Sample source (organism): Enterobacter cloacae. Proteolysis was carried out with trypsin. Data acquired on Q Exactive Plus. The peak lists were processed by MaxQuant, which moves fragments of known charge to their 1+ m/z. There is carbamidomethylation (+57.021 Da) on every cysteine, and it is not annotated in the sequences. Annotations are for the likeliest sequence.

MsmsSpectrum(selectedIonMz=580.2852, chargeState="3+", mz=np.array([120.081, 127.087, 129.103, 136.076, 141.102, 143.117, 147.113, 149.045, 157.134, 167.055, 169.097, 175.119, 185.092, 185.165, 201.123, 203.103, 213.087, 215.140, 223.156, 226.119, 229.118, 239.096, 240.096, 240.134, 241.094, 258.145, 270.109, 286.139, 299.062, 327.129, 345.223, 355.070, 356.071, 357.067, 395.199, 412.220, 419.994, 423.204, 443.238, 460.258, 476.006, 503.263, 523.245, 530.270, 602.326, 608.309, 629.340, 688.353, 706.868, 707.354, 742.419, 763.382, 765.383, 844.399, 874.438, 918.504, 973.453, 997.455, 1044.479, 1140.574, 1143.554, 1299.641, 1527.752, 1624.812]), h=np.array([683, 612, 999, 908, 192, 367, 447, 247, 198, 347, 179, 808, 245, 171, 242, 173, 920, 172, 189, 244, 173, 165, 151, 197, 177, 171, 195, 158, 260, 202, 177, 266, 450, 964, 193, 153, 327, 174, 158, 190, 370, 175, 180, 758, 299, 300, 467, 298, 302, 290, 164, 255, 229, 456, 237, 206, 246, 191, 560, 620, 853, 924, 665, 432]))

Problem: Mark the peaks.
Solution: y1-H2O (129.103); y1 (147.113); y2-H2O (258.145); internal GPD (270.109); internal DLG (286.139); b4 (327.129); y13²⁺ (706.868); y7 (844.399); y8 (973.453); y9 (1044.479); y10 (1143.554); y12 (1299.641); y14 (1527.752); y15 (1624.812)

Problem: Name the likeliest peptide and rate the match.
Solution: GGPDLGVVAEHCGLTEK [firm]

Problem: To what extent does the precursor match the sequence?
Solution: We calculate m/z 580.2858, so the error is -1.0 ppm.